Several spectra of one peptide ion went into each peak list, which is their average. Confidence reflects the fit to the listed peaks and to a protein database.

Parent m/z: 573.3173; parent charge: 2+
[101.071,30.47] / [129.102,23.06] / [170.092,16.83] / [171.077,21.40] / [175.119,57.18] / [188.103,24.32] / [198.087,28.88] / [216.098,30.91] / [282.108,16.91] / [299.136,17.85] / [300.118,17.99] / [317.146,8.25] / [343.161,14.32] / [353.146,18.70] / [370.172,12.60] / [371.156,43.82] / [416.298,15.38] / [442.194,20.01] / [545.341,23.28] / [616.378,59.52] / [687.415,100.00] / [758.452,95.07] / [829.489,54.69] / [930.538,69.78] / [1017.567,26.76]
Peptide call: QSTAAAAEIKR - 99%
Protein: Methyl-accepting chemotaxis protein I (tsr, P02942) | Protein positions: 117-127
Interpreted peaks: {"a1": 101.07, "y1": 175.12, "a2": 188.10, "b2-H2O": 198.09, "b2": 216.10, "b3-H2O": 299.14, "b3-NH3": 300.12, "b3": 317.15, "int(AAAE)": 343.16, "b4-H2O": 370.17, "b4-NH3": 371.16, "y3": 416.30, "b5-NH3": 442.19, "y4": 545.34, "y5": 616.38, "y6": 687.42, "y7": 758.45, "y8": 829.49, "y9": 930.54, "y10": 1017.57}

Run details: Source species: Escherichia coli. Peptides were fragmented with HCD.